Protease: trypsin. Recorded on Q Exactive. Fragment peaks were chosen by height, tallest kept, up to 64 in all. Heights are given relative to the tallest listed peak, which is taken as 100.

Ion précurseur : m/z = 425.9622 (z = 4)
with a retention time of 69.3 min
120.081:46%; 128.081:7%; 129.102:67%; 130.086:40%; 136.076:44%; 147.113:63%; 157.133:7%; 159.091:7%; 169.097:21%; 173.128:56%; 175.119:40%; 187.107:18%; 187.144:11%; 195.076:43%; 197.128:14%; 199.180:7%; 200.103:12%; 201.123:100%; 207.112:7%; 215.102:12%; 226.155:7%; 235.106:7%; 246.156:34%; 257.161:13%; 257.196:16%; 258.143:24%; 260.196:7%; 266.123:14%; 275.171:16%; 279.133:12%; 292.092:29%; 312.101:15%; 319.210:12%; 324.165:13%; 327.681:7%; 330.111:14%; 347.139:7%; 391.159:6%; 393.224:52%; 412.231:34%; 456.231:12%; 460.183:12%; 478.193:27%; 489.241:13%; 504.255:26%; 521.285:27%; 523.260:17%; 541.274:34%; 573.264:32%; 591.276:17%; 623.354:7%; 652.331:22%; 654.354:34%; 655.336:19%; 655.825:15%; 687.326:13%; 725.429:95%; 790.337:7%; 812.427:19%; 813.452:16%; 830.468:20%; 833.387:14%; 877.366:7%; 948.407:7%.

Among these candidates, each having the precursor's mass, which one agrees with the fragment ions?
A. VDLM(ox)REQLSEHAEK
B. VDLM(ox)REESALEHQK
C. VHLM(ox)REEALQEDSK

B. Matched ions (b and y): 3 for A, 9 for B and 2 for C.

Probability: 99%
Marked peaks: 129.102 y1-H2O | 130.086 y1-NH3 | 147.113 y1 | 187.107 a2 | 215.102 b2 | 257.161 y2-H2O | 258.143 y2-NH3 | 275.171 y2 | 327.681 y5²⁺ | 412.231 y3 | 523.260 y4-H2O | 541.274 y4 | 654.354 y5 | 687.326 y11²⁺ | 812.427 y7